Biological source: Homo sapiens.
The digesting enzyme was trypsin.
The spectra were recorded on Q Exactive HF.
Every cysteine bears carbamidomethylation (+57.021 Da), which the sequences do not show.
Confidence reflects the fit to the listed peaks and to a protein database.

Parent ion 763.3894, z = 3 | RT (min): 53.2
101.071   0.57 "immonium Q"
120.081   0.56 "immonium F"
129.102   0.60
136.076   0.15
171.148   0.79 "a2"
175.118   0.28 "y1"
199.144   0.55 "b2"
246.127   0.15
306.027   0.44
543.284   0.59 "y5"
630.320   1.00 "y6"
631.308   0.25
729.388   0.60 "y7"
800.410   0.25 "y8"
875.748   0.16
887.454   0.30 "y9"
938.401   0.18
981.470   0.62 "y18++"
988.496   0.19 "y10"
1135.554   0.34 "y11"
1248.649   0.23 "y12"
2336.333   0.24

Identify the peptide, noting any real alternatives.
VVQPMFNHSIFTSAVSPAAER
Probability correct: 99%
Other candidates: none close

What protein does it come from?
Isoform 2 of Electrogenic sodium bicarbonate cotransporter 1 (SLC4A4, Q9Y6R1-2), residues 27 to 47; number of other genes with the same peptide: 1.

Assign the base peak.
The peak at m/z 630.320 comes from y6, that is, the last 6 residues (SPAAER), charge 1+.